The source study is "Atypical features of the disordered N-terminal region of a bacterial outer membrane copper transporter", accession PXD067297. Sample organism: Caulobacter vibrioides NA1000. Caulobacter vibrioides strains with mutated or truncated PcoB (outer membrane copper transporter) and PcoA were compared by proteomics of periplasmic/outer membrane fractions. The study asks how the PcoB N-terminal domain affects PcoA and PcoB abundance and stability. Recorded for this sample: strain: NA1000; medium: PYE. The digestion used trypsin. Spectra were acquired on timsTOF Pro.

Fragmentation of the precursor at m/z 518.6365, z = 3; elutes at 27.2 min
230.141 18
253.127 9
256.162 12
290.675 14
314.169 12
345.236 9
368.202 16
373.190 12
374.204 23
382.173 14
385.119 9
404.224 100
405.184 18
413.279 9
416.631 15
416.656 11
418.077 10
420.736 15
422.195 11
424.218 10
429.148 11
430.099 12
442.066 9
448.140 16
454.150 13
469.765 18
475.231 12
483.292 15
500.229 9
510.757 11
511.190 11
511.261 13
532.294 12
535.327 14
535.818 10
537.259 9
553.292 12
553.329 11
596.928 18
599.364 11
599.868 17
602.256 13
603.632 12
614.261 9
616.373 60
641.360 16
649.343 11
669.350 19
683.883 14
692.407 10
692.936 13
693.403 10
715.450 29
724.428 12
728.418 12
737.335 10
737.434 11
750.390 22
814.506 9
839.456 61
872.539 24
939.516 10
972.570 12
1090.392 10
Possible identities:
1. VAADKPTGVVVLTGAR, 99%
PTMs: none | Chemical formula: C68H120N20O21 | Protein: TolB protein (CCNA_00115, A0A0H3C2S9) | Position in protein: 671-686 | Neutral mass: 1552.888 Da | Order not fixed by the main ion series: V1-A2, A3-D4, T7-G8, V11-L12, T13-R16
Fragment matches: y4 404.224, y6 616.373, y7 715.450, y8 814.506, y10 972.570, y11^2 535.327, y12^2 599.364, y14^2 692.407, b9 839.456, b10^2 469.765, y14-17^2 683.883, int(GVV) 256.162, int(PTGVVV) 553.329